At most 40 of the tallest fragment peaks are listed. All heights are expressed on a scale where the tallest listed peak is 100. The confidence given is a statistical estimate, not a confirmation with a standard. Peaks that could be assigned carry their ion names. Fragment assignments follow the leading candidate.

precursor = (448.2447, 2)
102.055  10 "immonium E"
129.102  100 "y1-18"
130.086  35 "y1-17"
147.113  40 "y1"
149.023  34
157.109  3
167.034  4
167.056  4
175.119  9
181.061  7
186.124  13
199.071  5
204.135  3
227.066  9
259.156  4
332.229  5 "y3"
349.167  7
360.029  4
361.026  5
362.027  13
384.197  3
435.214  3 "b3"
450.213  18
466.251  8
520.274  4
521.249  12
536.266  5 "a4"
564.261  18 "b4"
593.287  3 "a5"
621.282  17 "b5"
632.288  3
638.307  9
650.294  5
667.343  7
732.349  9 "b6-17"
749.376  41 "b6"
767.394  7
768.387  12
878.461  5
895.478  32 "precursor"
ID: RFMEGKK
Assignment confidence: 0.95
Modifications: none; Theoretical neutral mass: 894.4746 Da; Error: +0.3 ppm; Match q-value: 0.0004; Protein match: Succinate--CoA ligase [ADP-forming] subunit alpha (sucD, P80865); Taxon: Bacillus subtilis; Precursor neutral mass: 894.475 Da; Order taken from the database: R1-M3

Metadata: Taxon: Bacillus subtilis subsp. subtilis str. 168. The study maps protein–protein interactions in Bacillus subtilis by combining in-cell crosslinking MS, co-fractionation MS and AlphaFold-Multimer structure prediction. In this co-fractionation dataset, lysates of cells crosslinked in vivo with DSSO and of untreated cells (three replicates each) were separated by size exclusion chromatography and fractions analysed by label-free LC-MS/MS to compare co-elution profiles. The sample: strain: 168. Protease: trypsin. MS/MS acquired on Q Exactive.